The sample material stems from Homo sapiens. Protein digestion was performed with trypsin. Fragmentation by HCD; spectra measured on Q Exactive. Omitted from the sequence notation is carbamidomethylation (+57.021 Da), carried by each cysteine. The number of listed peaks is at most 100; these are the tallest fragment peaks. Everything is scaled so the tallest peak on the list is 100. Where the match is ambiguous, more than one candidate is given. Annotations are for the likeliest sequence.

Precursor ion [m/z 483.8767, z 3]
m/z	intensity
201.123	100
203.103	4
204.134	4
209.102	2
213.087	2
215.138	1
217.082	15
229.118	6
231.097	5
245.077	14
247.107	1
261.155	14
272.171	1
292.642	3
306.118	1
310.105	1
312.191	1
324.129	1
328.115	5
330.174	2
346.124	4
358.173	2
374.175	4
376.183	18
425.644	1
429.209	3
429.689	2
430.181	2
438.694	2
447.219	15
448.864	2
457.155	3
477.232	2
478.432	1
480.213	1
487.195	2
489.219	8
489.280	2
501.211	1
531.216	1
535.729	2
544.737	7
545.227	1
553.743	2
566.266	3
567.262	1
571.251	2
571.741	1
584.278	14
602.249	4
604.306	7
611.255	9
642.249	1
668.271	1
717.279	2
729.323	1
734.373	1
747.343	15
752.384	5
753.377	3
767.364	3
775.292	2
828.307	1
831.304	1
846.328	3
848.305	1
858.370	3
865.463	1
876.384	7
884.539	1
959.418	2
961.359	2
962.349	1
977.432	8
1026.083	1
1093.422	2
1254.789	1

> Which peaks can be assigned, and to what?
204.13 -> y2, 261.16 -> y3, 376.18 -> y4, 447.22 -> y5, 584.28 -> y6, 292.64 -> y6^2, 747.34 -> y7, 374.18 -> y7^2, 876.38 -> y8, 438.69 -> y8^2, 977.43 -> y9, 489.22 -> y9^2, 553.74 -> y10^2, 611.26 -> y11^2, 229.12 -> b2, 358.17 -> y4-H2O, 429.21 -> y5-H2O, 566.27 -> y6-H2O, 858.37 -> y8-H2O, 429.69 -> y8-H2O^2, 430.18 -> y8-NH3^2, 959.42 -> y9-H2O, 480.21 -> y9-H2O^2, 544.74 -> y10-H2O^2, 545.23 -> y10-NH3^2, 602.25 -> y11-H2O^2, 201.12 -> a2, 203.10 -> int. ET-CO, 209.10 -> int. HA, 213.09 -> int. ET-H2O, 217.08 -> int. DE-CO, 231.10 -> int. ET, 245.08 -> int. DE, 324.13 -> int. HAD, 328.12 -> int. DET-H2O, 346.12 -> int. DET, 487.20 -> int. YHAD, 501.21 -> int. EYHA, 531.22 -> int. TEYH

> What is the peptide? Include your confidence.
DIDETEYHADGGK
Reliability: 99%

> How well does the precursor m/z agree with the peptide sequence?
The theoretical value, m/z 483.8758, yields a relative error of +1.9 ppm.

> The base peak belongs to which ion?
m/z 201.123 corresponds to a2, i.e. the first 2 residues (DI), charge 1+, minus CO.